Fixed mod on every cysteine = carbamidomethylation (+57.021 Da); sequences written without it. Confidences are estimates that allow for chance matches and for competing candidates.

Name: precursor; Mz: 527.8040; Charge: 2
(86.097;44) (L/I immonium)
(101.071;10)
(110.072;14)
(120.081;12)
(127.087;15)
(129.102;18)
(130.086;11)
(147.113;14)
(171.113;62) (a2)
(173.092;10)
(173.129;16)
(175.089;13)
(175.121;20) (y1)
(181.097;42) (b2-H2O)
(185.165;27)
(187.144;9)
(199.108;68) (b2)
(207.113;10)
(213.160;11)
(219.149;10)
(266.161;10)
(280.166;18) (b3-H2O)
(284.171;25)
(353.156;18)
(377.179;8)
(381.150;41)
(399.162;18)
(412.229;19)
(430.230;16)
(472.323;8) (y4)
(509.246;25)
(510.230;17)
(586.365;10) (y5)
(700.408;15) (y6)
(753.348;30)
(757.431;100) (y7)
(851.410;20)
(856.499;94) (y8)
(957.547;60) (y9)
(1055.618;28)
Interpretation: PTVGNNAIIR (99%)
Calculated mass: 1053.5931 Da; Intensity explained: 53%; Protein match: Coatomer subunit epsilon-1 (At1g30630, Q9SA78); Protein positions: 101-110; Organism: Arabidopsis thaliana; Neutral mass: 1053.593 Da; Order not fixed by the main ion series: A7-I9

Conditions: The specimen is from Arabidopsis thaliana. The sample: strain: Col-0; material: root; treatment: biotin 150 µM, 1 h; extract: streptavidin pull-down of biotinylated proteins. Proteins were cut into peptides with trypsin. For these measurements the instrument was Q Exactive HF. Fragment peaks have been charge-reduced to 1+ wherever their charge could be determined.